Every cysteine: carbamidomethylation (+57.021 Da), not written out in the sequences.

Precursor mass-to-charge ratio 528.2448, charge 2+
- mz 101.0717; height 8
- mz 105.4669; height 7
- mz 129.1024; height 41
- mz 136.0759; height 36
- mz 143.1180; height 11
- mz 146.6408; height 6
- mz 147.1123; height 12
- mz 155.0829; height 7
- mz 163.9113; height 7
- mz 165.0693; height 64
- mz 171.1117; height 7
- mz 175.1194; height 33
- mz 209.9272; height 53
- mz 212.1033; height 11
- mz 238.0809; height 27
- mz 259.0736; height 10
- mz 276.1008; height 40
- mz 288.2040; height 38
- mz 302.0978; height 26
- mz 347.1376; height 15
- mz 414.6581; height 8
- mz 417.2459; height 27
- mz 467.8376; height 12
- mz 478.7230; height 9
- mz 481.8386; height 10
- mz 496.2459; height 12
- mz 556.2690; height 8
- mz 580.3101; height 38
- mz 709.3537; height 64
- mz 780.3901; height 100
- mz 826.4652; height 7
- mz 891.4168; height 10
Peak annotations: 101.0717 Imm-Q, 136.0759 Imm-Y, 175.1194 y(1), 212.1033 b(2)-64, 259.0736 b(2)-17, 276.1008 b(2), 288.2040 y(2), 347.1376 b(3), 417.2459 y(3), 496.2459 precursor-64(2+), 580.3101 y(4), 709.3537 y(5), 780.3901 y(6), 891.4168 y(7)-17
Candidate peptides: {"M[Oxidation]QAEYELR": "99%"}
Modified residues: oxidation on M1 | Precursor mass error: -0.3 ppm | Share of listed intensity explained: 58% | Backbone bonds with an ion: 6 of 7 | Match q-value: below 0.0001 | Source protein: DUF951 domain-containing protein (BSQ49_10725, A0A3S6QRD4) | Order not shown by the fragments: M1-Q2

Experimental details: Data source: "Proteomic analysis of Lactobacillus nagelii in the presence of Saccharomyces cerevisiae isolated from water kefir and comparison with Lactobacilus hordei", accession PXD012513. Conditions of this sample: organism: Liquorilactobacillus hordei; strain: TMW 1.1822; material: whole culture cells; treatment: none (single culture); time: 10 hour; medium: water kefir medium. Proteolysis was carried out with trypsin. How were the spectra acquired? On Q Exactive HF, using HCD.